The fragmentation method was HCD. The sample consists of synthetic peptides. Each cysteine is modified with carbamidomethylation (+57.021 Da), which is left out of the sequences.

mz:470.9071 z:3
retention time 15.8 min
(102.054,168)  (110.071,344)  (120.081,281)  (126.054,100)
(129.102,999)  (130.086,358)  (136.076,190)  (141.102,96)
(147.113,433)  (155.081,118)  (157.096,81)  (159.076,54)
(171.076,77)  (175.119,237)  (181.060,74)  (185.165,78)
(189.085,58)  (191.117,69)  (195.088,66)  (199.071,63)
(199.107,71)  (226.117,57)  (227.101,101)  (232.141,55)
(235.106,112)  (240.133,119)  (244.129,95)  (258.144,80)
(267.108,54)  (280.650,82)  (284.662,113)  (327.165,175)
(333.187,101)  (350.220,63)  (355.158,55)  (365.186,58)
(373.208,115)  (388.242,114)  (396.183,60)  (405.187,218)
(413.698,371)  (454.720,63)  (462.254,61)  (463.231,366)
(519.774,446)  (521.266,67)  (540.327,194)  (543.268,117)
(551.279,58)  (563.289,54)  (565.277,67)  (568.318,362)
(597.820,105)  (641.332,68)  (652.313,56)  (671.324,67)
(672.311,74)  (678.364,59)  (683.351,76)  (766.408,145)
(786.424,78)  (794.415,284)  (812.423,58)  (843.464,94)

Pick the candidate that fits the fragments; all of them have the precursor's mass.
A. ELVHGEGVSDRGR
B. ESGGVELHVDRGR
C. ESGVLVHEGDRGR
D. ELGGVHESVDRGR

C, peptide ESGVLVHEGDRGR. Matched b and y fragment ions: 6 for A, 8 for B, 10 for C and 6 for D.

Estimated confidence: high, 99%
Explained peaks: y_1 175.12 | y_2 232.14 | y_3 388.24 | y_5++ 280.65 | y_7++ 413.70 | y_8++ 463.23 | y_9++ 519.77 | y_11++ 597.82 | y_12++ 641.33 | b_9++ 454.72 | y_5-NH3 543.27 | y_6-H2O 671.32 | y_6-NH3 672.31 | y_7-NH3++ 405.19 | b_2-H2O 199.07 | b_4-H2O 355.16 | a_1 102.05 | a_2 189.09 | int(SGV-H2O) 226.12 | int(SGV) 244.13 | int(LVH) 350.22 | imm(H) 110.07